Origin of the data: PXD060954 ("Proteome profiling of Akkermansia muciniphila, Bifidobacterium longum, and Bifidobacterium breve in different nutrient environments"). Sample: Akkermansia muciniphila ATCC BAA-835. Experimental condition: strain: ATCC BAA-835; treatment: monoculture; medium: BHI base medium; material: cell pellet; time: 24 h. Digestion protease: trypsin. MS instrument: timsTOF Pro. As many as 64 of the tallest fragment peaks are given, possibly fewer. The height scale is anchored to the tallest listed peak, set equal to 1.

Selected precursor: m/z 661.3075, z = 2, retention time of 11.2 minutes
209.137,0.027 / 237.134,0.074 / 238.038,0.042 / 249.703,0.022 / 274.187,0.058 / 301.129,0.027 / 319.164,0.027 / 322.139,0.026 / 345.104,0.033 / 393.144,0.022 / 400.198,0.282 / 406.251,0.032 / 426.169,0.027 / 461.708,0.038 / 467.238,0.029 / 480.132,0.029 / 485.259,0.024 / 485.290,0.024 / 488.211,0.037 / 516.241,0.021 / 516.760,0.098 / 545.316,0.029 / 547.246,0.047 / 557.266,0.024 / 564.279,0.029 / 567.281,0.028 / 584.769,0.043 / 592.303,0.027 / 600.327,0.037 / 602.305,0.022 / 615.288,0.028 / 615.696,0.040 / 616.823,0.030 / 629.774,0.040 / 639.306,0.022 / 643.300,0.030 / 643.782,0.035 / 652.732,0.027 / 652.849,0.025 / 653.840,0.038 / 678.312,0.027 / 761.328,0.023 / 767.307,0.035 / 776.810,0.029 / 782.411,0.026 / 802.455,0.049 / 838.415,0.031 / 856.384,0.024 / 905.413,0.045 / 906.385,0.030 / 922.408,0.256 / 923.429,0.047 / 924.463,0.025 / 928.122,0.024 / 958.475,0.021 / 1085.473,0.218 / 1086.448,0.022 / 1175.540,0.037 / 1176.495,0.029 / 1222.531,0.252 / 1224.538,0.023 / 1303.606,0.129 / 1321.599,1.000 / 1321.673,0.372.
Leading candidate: VHYPEETFGDK (very strong, 99%)
Molecular formula: C60H84N14O20
Theoretical neutral mass: 1320.5986 Da
Error: +1.4 ppm
Share of listed intensity explained: 51%
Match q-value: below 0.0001
Protein: tRNA pseudouridine synthase A (truA, B2UNB6)
Position in protein: 251-261
Taxon: Akkermansia muciniphila
Measured neutral mass: 1320.600 Da
Residues the ladder does not order: P4-E6, G9-K11
Assigned peaks: 1321.599 p | 400.198 b3 | 922.408 y8 | 1222.531 y10 | 1085.473 y9 | 237.134 b2 | 461.708 y8^2 | 567.281 y5 | 319.164 y3 | 678.312 y6-H2O | 209.137 a2 | 856.384 b7